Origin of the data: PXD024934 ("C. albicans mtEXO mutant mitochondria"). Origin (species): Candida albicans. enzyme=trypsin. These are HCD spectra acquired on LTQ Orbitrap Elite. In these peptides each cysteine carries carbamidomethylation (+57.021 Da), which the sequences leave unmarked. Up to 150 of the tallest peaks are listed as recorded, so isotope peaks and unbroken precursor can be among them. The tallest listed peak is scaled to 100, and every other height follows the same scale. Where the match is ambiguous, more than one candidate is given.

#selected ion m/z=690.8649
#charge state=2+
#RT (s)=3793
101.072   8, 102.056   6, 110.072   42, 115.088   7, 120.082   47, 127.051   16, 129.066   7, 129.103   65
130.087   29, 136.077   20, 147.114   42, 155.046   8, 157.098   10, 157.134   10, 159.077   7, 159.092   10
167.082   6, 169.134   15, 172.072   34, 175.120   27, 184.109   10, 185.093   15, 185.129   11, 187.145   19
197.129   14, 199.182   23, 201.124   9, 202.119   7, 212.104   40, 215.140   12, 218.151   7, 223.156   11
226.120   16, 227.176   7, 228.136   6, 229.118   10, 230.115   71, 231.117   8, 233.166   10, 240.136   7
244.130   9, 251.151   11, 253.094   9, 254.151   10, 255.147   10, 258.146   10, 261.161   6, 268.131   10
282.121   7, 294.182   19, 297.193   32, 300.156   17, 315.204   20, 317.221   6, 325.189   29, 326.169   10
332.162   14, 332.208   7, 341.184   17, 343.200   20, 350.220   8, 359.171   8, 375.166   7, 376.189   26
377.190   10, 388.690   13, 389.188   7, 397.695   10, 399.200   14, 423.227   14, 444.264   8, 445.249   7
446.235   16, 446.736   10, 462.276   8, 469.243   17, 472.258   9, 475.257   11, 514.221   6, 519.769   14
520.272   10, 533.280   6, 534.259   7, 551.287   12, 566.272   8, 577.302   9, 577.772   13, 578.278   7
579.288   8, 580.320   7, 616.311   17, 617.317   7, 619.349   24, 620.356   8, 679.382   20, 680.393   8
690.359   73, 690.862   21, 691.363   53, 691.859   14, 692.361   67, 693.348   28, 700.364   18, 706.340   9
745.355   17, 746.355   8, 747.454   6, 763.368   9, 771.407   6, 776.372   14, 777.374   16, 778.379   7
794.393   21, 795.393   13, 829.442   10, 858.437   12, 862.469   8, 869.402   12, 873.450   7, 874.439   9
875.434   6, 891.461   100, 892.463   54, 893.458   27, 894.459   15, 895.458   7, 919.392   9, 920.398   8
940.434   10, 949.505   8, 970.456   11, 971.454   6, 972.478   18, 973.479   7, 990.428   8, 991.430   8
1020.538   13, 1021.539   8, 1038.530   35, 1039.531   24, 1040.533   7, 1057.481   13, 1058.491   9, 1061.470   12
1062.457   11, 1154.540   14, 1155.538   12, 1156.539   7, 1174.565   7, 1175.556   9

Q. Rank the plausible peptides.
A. AGTLFPDKQFEK [0.99]

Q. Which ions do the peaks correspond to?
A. 891.461 is y7 | 230.115 is b3 | 129.103 is y1-H2O | 892.463 is y7+i | 120.082 is F immonium | 147.114 is y1 | 212.104 is b3-H2O | 1038.530 is y8 | 325.189 is b4-H2O | 130.087 is y1-NH3 | 1039.531 is y8+i | 690.862 is precursor²⁺ | 343.200 is b4 | 315.204 is a4 | 679.382 is y5 | 341.184 is internal PDK | 745.355 is internal PDKQFE | 469.243 is internal PDKQ | 616.311 is internal PDKQF | 446.235 is y7²⁺ | 423.227 is y3 | 519.769 is y8²⁺ | 551.287 is y4 | 520.272 is y8²⁺+i | 446.736 is y7²⁺+i | 258.146 is y2-H2O | 874.439 is y7-NH3 | 472.258 is b5-H2O | 231.117 is b3+i | 746.355 is internal PDKQFE+i | 101.072 is a2 | 202.119 is a3 | 129.066 is b2 | 534.259 is y4-NH3 | 617.317 is internal PDKQF+i | 1040.533 is y8+2i | 873.450 is y7-H2O | 533.280 is y4-H2O | 102.056 is E immonium

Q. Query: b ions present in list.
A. b2, b3 and b4.

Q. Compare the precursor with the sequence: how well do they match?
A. With a calculated m/z of 690.8615, the error comes to +4.9 ppm.

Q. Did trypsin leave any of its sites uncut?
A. Uncut after K8; total 1.

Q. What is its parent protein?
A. Complex I-B15 (CAALFM_C209830CA, A0A1D8PIL9), residues 2 to 13.